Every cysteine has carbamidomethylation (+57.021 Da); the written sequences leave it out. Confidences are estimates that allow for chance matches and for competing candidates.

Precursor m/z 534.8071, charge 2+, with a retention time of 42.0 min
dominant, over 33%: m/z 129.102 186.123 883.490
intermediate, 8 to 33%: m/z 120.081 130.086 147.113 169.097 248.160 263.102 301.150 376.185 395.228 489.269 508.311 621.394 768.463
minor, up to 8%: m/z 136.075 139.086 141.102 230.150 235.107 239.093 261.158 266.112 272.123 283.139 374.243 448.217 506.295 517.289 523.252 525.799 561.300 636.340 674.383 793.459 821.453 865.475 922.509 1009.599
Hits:
1. GKDFILFTK - 0.99
PTMs: none
Precursor error: -1.8 ppm
Bond coverage: 8 of 8
Precursor neutral mass: 1067.600 Da
Order not shown by the fragments: none
Assigned peaks: 147.11 y(1)+; 248.16 y(2)+; 395.23 y(3)+; 508.31 y(4)+; 621.39 y(5)+; 768.46 y(6)+; 883.49 y(7)+; 506.30 y(8)++; 186.12 b(2)+; 301.15 b(3)+; 448.22 b(4)+; 561.30 b(5)+; 674.38 b(6)+; 821.45 b(7)+; 922.51 b(8)+; 129.10 y(1)-H2O+; 130.09 y(1)-NH3+; 230.15 y(2)-H2O+; 865.48 y(7)-H2O+; 169.10 b(2)-NH3+; 283.14 b(3)-H2O+; 793.46 a(7)+; 525.80 p-H2O++; 235.11 int(DF-CO); 261.16 int(FI); 263.10 int(DF); 374.24 int(FIL); 376.19 int(DFI); 489.27 int(DFIL); 120.08 F immonium

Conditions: Source organism: Homo sapiens. Note that fragmentation was by HCD.